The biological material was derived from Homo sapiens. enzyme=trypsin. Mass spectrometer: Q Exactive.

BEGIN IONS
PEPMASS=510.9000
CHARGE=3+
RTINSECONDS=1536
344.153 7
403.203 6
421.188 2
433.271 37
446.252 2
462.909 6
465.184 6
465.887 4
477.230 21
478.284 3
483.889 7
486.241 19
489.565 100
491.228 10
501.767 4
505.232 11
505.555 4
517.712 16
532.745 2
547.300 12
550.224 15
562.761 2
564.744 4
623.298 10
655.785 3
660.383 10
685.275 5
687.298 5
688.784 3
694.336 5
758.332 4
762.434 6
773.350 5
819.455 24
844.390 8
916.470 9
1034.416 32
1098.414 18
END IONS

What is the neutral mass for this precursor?
Neutral mass = 3 × (m/z − 1.00728) = 1529.678 Da.

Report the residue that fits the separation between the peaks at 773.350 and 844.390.
The distance between the peaks is 71.040, which fits the residue mass of alanine (A), 71.037.

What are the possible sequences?
[TMTpro]-QPY[Phospho]AHM[Oxidation]NGGR, 99%

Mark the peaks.
prec-CH4SO+++: 489.565
b1+: 433.271
y9-CH4SO+: 1034.416
y5-CH4SO+: 486.241
y9+: 1098.414
y6-CH4SO+: 623.298
b5++: 491.228
b4+: 844.390
y6++: 344.153
y4+: 403.203
b3+: 773.350
y7-CH4SO+: 694.336
y6+: 687.298
y7+: 758.332
b6++: 564.744

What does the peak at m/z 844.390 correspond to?
That peak, m/z 844.390, is b4+: the first 4 residues (QPYA), charge 1+.

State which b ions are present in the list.
b1, b3, b4, b5 and b6.

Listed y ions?
y4, y6, y7 and y9.